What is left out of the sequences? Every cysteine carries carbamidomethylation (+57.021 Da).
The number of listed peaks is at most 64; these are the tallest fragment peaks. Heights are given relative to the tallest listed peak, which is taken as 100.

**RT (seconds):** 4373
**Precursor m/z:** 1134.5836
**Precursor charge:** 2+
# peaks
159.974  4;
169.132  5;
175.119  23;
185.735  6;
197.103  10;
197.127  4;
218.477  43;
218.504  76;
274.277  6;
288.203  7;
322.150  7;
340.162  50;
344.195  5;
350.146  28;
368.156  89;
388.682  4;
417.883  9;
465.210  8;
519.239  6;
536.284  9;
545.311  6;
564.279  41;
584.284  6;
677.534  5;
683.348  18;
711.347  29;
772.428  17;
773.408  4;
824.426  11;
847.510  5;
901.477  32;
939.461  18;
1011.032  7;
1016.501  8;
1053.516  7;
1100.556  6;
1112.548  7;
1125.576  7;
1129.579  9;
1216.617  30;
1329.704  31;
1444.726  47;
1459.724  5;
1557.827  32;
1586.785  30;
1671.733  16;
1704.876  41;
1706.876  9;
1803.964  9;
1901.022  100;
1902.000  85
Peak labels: y1 175.119 | y2 288.203 | y4 545.311 | y6 772.428 | y7 901.477 | y8 1016.501 | y9 1129.579 | y10 1216.617 | y11 1329.704 | y12 1444.726 | y13 1557.827 | y14 1704.876 | y15 1803.964 | y16 1901.022 | b3 368.156 | b4 465.210 | b5 564.279 | b6 711.347 | b7 824.426 | b8 939.461 | y9-NH3 1112.548 | y17-NH3++ 1011.032 | b3-H2O 350.146 | a3 340.162 | a5 536.284 | a6 683.348 | parent-H2O++ 1125.576 | internal PV-CO 169.132 | internal PV 197.127 | internal SHP 322.150 | internal PVF 344.195
Matches:
1) [+42.0106]-TSHPVFIDLSLDEQVQELR [99%]
PTMs: acetylation on the N-terminus
Elemental formula: C100H158N26O34
Calculated mass: 2267.1434 Da
Precursor mass error: +4.1 ppm
Bonds covered: 14 of 18
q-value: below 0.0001
Source protein: Eukaryotic translation initiation factor 3 subunit M (eIF3m, Q7JVI3)
Position in protein: 2-20
Organism: Drosophila melanogaster
Precursor neutral mass: 2267.153 Da
Residues the ladder does not order: T1-H3, Q14-V15, Q16-E17

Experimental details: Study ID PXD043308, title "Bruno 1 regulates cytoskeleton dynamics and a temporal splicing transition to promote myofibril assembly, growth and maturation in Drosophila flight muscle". Source species: Drosophila melanogaster. Digestion of the proteins employed trypsin. Precursors were fragmented using HCD; instrument: Q Exactive HF.